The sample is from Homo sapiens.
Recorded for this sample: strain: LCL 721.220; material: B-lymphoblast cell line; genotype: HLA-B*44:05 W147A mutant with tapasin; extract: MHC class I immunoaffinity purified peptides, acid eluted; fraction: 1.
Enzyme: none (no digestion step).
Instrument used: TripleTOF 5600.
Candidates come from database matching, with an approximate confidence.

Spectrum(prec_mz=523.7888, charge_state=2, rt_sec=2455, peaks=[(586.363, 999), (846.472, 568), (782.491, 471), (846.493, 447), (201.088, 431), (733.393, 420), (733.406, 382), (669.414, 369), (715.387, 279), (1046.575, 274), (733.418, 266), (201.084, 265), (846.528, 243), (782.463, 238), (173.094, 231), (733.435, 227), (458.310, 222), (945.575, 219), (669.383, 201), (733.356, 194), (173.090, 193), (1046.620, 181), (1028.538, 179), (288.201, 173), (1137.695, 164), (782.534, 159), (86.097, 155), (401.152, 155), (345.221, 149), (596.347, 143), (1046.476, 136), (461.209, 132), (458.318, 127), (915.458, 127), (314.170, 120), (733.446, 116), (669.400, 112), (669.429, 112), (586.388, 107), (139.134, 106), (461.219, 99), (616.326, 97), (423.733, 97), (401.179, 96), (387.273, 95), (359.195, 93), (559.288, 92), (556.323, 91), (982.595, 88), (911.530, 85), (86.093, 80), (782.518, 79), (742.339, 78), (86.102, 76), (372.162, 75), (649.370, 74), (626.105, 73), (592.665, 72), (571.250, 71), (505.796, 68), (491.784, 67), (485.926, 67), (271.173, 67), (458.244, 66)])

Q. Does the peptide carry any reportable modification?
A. Yes - oxidation on M4.

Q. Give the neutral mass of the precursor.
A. The neutral mass is 1045.563 Da, from (m/z − 1.00728) × 2.

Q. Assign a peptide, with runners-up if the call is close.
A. AEIM(+15.99)QAVRL
Estimated probability: 99%
Other possibilities: none found

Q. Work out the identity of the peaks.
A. 86.097 -> L/I immonium, 173.094 -> a2, 201.088 -> b2, 271.173 -> y2-17, 288.201 -> y2, 314.170 -> b3, 387.273 -> y3, 458.244 -> b8^2+, 458.310 -> y4, 461.209 -> b4, 571.250 -> b5-18, 586.363 -> y5, 733.406 -> y6, 742.339 -> b7-17, 782.491 -> y7-64, 846.493 -> y7, 911.530 -> y8-64, 915.458 -> b8, 1046.575 -> precursor

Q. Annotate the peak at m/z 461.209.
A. m/z 461.209 is assigned as b4, that is, the first 4 residues (AEIM), charge 1+.